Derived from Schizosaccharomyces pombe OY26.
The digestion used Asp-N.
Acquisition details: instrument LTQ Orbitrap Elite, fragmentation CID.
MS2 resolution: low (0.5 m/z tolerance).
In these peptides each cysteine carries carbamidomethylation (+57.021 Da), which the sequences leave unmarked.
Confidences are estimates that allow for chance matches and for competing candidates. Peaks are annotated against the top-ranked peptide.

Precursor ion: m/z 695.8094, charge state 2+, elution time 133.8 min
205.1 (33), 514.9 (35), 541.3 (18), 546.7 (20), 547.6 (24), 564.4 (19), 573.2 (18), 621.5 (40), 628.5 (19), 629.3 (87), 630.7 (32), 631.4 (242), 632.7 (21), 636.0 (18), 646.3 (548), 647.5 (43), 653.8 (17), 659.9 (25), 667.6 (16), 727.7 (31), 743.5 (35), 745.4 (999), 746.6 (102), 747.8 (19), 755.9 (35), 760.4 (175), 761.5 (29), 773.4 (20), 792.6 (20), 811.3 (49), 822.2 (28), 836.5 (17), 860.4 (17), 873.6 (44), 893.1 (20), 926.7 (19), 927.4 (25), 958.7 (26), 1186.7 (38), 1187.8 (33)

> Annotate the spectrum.
205.1 y1
629.3 b5-NH3
631.4 y5
646.3 b5
743.5 b6-NH3
745.4 y6
746.6 y6 isotope
760.4 b6
761.5 b6 isotope
1186.7 b10
1187.8 b10 isotope

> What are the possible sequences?
DMWNVNPTDLW
ID confidence: 0.99